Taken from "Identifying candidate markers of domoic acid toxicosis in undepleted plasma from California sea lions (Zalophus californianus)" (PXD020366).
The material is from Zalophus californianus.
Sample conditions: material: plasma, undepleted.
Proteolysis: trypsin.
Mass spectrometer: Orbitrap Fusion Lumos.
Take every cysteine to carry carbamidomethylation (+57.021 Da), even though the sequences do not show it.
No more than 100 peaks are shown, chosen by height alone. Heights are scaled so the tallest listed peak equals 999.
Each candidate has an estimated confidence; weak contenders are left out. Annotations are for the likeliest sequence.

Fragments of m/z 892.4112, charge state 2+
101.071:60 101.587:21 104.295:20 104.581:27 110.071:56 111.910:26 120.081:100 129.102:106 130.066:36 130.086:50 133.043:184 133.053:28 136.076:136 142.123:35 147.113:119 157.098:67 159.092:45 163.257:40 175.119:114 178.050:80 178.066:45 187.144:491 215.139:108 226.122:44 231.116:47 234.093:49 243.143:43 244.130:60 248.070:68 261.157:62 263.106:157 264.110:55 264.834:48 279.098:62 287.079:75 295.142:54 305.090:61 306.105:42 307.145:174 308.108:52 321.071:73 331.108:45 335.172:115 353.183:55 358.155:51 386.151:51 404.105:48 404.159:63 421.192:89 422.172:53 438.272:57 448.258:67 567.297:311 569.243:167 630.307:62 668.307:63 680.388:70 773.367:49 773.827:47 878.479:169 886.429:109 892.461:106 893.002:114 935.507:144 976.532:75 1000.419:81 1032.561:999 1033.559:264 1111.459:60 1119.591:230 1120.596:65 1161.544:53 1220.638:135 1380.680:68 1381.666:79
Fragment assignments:
- 147.11: y1 +K
- 567.30: y4 +CFL
- 680.39: y5 +I
- 878.48: y7 +PT
- 935.51: y8 +G
- 1032.56: y9 +P
- 1119.59: y10 +S
- 1220.64: y11 +T
- 1380.68: y12 +C
- 157.10: b2 +VG
- 244.13: b3 +S
- 404.16: b4 +C
- 130.09: y1-NH3
- 226.12: b3-H2O
- 386.15: b4-H2O
- 129.10: a2
- 187.14: int(TI-CO)
- 215.14: int(TI)
- 248.07: int(SC)
- 308.11: int(CF)
- 321.07: int(CC)
- 353.18: int(PGPT)
- 421.19: int(ICF)
- 120.08: immonium F
- 133.04: immonium C(cam)
- 1033.56: y9 M+1
- 1120.60: y10 M+1
Proposed sequence: VGSCCTSPGPTICFLK (secure, 99%)
Modified residues: only the fixed ones; Chemical formula: C75H122N20O24S3; Monoisotopic mass: 1782.8103 Da; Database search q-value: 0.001; Protein: Vitamin D-binding protein (GC, A0A6J2DNB7); Residues: 200-215; Organism: Zalophus californianus; Peptide ends: one end was not made by the enzyme; Order not shown by the fragments: V1-G2, P10-T11, C13-L15